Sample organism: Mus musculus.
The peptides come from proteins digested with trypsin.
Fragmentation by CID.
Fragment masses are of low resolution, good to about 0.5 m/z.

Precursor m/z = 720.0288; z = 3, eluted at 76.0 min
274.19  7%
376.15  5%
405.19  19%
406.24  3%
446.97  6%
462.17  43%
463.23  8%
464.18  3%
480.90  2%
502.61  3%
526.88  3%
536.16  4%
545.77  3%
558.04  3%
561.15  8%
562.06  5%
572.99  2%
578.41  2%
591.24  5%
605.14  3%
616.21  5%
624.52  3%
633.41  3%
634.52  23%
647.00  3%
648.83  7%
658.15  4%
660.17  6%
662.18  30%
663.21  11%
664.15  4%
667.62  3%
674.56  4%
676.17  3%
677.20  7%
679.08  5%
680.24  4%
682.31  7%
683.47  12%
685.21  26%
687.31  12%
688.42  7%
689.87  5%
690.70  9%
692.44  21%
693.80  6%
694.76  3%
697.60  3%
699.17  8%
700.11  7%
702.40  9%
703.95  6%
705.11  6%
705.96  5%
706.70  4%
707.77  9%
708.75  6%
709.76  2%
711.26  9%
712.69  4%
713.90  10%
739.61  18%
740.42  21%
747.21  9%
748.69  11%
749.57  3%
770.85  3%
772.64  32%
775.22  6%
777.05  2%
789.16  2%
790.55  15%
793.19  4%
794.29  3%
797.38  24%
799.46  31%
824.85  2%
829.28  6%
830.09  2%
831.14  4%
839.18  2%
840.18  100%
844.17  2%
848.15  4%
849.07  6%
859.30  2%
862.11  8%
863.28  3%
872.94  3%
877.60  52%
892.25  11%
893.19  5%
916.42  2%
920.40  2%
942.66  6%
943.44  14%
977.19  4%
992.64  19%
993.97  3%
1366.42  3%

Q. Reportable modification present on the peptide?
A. Yes. To report: a TMT 6/10/11-plex tag on the N-terminus and carbamidomethylation on C7.

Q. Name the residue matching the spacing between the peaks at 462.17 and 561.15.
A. The two peaks differ by 98.98; this matches valine (V), residue mass 99.07.

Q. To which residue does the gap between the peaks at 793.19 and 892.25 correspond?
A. The observed gap, 99.06, agrees with the residue mass of valine (V), 99.07.

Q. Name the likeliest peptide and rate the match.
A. (tmt)-YIASEVC(cam)EDSITVGMVR, very high

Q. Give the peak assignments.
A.
840.18: b13-H2O^2+
877.60: b14^2+
462.17: y4
799.46: b12^2+
662.18: y6
692.44: b10^2+
992.64: b16^2+
405.19: y3
790.55: b12-H2O^2+
943.44: b15^2+
683.47: y12^2+ or b10-H2O^2+
663.21: y6 isotope
892.25: b6
748.69: b11^2+
713.90: parent-H2O^3+
561.15: y5
463.23: y4 isotope
274.19: y2
893.19: b6 isotope
793.19: b5
406.24: y3 isotope

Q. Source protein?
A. DNA (cytosine-5)-methyltransferase 3A (Dnmt3a, O88508), residues 656 to 672.

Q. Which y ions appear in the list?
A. y2, y3, y4, y5 and y6.